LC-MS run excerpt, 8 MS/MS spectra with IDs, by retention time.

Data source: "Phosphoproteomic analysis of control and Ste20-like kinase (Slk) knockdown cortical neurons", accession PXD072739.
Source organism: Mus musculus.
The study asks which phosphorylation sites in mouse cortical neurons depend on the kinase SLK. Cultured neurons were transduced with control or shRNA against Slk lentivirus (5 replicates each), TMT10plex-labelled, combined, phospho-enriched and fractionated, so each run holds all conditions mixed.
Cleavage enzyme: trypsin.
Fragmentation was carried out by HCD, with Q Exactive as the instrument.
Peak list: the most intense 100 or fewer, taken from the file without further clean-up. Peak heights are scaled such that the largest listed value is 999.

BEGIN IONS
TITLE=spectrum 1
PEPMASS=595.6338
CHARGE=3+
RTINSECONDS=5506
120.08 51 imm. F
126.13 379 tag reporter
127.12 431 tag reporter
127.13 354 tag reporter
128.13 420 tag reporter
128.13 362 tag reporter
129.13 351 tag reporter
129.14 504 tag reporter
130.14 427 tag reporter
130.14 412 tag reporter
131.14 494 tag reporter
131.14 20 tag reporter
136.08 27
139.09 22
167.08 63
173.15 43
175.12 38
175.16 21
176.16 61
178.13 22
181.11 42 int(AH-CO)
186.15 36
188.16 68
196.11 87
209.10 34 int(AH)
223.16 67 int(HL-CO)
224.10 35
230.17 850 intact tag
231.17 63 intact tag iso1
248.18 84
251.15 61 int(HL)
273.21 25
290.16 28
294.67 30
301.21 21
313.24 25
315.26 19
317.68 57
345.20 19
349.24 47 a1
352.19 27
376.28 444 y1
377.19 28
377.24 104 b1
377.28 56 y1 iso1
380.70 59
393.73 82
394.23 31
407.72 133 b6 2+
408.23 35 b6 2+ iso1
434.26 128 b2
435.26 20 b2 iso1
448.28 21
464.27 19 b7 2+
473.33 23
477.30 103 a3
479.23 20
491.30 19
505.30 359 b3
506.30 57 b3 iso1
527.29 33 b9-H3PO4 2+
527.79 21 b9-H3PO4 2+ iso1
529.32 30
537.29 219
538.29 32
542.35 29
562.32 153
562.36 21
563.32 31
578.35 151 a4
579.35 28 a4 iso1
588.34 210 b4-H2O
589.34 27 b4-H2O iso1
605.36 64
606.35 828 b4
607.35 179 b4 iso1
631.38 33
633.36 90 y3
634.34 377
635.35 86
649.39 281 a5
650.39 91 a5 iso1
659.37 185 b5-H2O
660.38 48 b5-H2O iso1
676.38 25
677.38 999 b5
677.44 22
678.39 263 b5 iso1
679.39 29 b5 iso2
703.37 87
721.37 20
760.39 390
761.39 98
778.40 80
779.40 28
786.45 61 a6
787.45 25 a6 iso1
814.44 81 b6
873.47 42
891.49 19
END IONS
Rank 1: (+229.16)-FGATAHLGS(+79.97)PC(+57.02)K(+229.16) at M+1 (fairly confident)
Measured neutral mass: 1783.880 Da (M+1 peak)

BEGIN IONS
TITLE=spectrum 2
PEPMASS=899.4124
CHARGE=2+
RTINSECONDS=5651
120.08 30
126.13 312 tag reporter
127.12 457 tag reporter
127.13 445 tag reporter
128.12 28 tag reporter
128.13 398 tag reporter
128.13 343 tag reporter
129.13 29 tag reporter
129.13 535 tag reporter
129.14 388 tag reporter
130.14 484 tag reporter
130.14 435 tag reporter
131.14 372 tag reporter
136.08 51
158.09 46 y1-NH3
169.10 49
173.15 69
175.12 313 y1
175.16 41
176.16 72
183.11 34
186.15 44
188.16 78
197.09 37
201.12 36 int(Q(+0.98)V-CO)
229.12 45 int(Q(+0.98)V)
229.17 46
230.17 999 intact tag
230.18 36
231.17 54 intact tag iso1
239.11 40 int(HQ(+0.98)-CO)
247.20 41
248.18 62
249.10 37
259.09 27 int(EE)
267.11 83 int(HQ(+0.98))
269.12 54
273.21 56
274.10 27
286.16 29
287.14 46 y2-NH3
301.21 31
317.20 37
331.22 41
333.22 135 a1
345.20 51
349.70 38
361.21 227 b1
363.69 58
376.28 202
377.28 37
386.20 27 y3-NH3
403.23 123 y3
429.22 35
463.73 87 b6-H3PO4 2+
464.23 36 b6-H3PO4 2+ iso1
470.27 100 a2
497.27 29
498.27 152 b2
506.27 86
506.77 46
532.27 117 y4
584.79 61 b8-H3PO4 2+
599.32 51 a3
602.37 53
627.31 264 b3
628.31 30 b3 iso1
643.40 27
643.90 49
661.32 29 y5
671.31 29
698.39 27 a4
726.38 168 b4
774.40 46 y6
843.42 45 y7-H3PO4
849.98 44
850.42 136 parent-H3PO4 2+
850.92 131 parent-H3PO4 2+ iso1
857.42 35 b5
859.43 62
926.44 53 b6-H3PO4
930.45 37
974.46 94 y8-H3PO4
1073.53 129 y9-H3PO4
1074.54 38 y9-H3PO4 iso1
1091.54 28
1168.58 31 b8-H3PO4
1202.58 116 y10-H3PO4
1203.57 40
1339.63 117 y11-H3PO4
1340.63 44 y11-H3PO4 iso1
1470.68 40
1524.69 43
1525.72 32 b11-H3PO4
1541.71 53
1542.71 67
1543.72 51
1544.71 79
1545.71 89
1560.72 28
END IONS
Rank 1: (+229.16)-MHQ(+0.98)VMS(+79.97)IEEVER (fairly confident)
Measured neutral mass: 1796.810 Da

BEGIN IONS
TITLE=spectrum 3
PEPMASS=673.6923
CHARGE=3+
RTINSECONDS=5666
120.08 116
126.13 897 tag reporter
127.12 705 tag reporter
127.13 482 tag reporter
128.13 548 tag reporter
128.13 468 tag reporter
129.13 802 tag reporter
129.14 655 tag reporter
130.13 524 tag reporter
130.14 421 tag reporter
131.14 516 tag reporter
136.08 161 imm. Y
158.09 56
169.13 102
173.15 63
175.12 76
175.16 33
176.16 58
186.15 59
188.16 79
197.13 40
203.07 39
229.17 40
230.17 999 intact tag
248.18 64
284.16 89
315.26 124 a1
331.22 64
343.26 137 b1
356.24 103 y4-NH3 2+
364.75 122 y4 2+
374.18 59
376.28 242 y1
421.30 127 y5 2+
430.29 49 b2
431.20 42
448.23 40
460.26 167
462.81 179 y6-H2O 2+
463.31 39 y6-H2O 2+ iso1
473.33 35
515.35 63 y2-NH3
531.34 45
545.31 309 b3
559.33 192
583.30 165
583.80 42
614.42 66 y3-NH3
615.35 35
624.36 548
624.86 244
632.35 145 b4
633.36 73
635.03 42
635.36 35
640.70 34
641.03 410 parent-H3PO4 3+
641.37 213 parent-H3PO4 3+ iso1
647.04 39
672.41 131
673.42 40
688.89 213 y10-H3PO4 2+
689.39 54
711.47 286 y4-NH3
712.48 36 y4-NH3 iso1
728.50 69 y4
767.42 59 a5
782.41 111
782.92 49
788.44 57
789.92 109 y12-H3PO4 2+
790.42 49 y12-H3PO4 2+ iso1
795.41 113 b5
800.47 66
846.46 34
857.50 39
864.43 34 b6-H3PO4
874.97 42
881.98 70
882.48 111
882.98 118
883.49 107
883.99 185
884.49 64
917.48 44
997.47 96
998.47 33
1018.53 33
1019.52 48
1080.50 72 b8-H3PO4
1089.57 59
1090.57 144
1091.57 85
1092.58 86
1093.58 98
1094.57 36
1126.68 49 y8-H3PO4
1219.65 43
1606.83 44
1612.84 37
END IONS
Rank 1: (+229.16)-LSDSYS(+79.97)N(+0.98)TLPVRK(+229.16) (fairly confident)
Measured neutral mass: 2018.055 Da

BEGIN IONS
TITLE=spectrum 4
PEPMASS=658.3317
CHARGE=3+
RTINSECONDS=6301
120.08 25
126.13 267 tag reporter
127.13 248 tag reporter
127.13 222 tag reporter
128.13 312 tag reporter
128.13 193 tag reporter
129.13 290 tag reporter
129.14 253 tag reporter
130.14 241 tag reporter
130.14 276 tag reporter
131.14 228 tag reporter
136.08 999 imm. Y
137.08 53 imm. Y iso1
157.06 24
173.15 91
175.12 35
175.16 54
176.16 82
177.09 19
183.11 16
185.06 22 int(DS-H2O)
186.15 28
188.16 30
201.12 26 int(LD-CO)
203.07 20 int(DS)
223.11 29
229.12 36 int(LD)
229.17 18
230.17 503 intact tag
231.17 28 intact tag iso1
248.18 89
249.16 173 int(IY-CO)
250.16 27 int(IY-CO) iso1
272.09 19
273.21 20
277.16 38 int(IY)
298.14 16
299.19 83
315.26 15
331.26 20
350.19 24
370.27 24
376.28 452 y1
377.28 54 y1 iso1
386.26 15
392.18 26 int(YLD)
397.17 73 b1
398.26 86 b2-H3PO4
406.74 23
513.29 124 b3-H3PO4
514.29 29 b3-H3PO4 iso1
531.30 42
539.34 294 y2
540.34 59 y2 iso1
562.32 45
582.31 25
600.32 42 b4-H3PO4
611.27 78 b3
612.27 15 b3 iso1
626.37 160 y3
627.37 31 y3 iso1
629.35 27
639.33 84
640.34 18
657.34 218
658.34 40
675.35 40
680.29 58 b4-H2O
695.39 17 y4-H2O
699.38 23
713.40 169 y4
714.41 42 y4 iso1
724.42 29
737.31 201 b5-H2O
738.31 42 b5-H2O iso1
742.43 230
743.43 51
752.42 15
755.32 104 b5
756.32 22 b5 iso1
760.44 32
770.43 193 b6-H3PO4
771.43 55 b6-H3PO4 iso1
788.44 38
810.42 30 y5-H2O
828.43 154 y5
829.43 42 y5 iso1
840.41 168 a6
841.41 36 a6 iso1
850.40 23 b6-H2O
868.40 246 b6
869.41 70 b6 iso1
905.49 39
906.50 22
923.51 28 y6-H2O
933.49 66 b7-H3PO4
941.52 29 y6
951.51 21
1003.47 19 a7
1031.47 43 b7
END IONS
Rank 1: (+229.16)-S(+79.97)VDSGIYLDSSYK(+229.16) at M+1 (confident)
Measured neutral mass: 1971.973 Da (M+1 peak)

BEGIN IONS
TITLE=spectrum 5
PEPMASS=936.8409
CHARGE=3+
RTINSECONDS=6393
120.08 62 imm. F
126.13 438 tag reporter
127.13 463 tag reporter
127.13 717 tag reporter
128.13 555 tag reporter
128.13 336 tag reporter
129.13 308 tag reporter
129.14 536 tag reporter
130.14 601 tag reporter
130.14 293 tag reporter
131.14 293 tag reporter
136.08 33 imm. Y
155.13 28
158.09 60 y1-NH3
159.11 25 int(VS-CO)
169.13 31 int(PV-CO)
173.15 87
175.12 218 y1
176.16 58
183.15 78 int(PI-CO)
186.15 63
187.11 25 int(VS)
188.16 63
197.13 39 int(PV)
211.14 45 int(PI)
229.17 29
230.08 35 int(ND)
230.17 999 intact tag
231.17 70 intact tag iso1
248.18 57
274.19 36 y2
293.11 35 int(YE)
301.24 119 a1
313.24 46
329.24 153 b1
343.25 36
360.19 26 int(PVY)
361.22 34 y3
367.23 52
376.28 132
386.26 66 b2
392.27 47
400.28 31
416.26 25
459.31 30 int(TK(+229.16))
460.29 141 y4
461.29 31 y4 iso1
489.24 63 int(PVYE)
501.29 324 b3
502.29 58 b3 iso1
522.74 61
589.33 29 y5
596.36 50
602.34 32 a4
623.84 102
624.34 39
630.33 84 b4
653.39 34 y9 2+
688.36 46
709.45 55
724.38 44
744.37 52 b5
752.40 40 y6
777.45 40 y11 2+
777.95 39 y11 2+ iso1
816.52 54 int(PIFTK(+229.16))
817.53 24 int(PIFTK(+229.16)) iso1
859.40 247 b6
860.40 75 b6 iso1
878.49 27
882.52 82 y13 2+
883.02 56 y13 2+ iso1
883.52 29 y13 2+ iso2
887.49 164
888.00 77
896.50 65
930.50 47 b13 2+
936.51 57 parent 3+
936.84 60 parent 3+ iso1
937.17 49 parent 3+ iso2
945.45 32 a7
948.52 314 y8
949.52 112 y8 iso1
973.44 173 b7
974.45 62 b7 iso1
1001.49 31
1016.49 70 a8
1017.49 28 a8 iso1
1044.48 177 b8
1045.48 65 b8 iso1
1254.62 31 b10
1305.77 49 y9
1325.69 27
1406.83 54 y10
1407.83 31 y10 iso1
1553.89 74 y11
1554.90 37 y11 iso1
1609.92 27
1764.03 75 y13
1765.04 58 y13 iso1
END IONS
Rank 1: (+229.16)-VGDENDNAPIFTK(+229.16)PVYEVSVR at M+1 (confident)
Measured neutral mass: 2807.501 Da (M+1 peak)

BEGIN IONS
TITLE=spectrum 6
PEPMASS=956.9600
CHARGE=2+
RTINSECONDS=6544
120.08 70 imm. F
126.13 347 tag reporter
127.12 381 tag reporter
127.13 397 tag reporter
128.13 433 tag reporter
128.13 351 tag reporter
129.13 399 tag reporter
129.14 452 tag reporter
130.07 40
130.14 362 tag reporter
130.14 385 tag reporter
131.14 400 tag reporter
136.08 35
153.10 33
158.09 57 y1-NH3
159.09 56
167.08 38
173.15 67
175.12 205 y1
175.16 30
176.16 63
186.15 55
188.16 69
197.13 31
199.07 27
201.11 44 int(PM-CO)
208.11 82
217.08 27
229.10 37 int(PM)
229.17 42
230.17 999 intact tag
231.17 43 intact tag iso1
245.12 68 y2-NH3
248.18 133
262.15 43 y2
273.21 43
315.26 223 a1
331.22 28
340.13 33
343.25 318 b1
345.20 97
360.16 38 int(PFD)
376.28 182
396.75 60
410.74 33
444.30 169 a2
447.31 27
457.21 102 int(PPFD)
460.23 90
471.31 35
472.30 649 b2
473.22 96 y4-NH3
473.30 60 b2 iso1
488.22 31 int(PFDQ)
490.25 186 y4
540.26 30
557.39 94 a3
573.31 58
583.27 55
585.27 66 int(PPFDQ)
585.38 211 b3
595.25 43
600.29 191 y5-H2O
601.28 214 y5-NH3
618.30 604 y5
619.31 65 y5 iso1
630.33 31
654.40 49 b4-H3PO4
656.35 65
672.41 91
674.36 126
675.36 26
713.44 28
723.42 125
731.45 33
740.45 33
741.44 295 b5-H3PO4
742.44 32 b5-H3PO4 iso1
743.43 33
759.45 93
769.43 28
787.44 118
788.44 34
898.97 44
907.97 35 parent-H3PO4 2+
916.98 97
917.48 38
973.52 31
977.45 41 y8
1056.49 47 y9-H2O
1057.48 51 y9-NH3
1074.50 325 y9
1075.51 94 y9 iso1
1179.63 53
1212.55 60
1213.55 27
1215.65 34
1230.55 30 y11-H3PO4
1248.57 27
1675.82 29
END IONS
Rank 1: (+229.16)-LQ(+0.98)IS(+79.97)SPPFDQPMSR (fairly confident)
Measured neutral mass: 1911.905 Da

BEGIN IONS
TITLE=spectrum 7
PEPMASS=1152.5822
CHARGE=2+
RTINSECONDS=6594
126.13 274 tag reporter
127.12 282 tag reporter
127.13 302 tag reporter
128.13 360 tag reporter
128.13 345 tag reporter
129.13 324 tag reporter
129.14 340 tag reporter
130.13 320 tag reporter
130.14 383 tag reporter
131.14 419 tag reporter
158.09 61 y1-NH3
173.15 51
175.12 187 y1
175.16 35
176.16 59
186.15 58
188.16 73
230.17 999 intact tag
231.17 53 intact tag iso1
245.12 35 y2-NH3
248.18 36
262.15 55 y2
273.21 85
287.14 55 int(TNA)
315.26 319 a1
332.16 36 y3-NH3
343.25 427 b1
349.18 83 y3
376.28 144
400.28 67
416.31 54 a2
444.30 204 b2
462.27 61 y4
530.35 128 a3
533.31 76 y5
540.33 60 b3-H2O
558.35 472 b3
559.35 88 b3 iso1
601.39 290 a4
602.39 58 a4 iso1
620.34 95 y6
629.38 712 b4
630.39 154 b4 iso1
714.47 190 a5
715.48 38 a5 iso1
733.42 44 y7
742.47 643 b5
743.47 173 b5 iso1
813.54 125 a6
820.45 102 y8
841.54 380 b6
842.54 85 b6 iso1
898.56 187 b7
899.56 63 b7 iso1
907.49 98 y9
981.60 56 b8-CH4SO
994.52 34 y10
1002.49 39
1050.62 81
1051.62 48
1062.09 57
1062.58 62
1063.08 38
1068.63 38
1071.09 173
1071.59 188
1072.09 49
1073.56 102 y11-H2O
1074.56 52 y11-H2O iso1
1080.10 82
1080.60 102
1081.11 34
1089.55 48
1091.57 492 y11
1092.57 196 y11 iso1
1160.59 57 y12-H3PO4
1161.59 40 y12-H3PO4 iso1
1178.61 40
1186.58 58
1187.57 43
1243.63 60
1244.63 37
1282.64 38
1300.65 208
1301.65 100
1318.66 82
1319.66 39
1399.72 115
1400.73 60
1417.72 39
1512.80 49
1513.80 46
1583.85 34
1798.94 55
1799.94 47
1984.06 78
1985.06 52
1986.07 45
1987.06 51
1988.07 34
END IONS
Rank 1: (+229.16)-LTNALVGM(+15.99)S(+79.97)PSSSLSALSSR at M+1 (confident)
Measured neutral mass: 2303.150 Da (M+1 peak)

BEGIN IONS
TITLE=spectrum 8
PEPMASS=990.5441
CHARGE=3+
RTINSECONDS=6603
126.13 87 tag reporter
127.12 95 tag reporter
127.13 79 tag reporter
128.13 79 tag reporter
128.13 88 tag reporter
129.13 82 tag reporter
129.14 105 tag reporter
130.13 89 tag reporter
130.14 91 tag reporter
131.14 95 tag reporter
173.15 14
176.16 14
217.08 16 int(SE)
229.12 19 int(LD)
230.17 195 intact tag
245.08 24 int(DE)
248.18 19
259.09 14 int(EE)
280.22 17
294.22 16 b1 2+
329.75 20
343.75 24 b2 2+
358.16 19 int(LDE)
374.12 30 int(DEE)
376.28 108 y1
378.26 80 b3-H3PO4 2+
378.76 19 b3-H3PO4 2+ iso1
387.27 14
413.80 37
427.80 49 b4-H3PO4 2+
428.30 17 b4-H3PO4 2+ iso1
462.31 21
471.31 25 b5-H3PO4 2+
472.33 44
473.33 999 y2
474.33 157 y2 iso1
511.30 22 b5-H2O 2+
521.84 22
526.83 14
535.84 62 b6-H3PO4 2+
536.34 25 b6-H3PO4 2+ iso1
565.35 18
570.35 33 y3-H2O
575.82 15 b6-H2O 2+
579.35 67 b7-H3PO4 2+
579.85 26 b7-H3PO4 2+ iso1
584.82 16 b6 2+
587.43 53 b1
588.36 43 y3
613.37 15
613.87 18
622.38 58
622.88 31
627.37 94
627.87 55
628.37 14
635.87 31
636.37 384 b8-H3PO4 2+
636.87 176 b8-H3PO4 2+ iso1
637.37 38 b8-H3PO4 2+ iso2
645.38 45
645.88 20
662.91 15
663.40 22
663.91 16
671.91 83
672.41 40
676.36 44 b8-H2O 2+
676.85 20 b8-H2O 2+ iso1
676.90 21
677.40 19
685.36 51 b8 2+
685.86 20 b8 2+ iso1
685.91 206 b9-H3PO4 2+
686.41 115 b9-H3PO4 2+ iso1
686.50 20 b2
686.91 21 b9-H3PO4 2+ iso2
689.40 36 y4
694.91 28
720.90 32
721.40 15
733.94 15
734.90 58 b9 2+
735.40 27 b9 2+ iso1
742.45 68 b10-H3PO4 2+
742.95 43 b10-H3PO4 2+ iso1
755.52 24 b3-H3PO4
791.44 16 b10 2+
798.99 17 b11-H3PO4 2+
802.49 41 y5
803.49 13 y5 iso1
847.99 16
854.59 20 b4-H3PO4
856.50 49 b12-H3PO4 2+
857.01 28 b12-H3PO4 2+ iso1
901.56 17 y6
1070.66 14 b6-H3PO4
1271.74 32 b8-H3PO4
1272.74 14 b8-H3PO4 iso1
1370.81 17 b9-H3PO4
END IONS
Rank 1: (+229.16)-K(+229.16)VS(+79.97)VSESNVLLDEEVLTDPK(+229.16) at M+1 (confident)
Measured neutral mass: 2968.610 Da (M+1 peak)